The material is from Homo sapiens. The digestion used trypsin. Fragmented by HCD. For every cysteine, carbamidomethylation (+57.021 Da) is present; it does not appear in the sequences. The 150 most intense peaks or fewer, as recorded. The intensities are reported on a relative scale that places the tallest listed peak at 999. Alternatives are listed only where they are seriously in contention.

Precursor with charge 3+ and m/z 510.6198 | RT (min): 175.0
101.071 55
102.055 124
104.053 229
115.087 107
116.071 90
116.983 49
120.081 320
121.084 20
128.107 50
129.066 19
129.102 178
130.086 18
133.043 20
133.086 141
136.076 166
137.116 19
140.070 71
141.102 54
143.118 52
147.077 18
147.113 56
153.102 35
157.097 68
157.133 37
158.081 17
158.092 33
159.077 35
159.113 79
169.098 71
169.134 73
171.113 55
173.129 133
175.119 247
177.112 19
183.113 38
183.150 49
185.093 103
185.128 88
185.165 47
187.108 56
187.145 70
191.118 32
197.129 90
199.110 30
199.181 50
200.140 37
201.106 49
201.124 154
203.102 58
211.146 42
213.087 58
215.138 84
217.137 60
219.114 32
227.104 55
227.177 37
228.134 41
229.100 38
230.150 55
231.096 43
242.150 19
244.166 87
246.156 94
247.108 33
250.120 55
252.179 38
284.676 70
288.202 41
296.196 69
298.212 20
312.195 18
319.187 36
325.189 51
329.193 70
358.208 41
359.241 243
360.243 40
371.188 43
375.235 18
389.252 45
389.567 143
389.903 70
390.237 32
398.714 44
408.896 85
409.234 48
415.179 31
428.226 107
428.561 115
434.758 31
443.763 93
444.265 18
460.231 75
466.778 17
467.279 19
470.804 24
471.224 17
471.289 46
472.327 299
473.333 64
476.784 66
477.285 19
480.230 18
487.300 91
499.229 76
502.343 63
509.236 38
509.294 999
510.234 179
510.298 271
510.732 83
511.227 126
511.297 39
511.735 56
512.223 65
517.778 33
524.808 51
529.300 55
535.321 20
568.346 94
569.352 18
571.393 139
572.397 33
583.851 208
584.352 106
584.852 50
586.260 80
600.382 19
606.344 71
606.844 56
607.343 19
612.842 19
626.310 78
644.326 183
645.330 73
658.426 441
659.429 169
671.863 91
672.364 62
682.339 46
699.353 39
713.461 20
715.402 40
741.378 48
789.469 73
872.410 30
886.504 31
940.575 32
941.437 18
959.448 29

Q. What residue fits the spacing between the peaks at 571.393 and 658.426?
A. Here the gap is 87.033, a match for serine (S) with its residue mass of 87.032.

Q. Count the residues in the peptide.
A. The peptide has 14 residues.

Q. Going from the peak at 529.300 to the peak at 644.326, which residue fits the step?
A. The gap is 115.026, which matches aspartate (D), residue mass 115.027.

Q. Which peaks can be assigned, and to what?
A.
175.119 y1 +R
246.156 y2 +A
359.241 y3 +L
472.327 y4 +L
571.393 y5 +V
658.426 y6 +S
789.469 y7 +M
443.763 y8^2 +P
230.150 b2 +TK
529.300 b5 +N(deam)AL
644.326 b6 +D
741.378 b7 +P
959.448 b9 +MS
480.230 b9^2
158.092 y1-NH3
434.758 y8-H2O^2
626.310 b6-H2O
941.437 b9-H2O
471.224 b9-H2O^2
298.212 int. LLA
104.053 M immonium
360.243 y3+i
444.265 y8^2+i
473.333 y4+i
572.397 y5+i
645.330 b6+i
659.429 y6+i

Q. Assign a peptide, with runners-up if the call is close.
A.
#1 TKN(deam)ALDPMSVLLAR, probability 0.99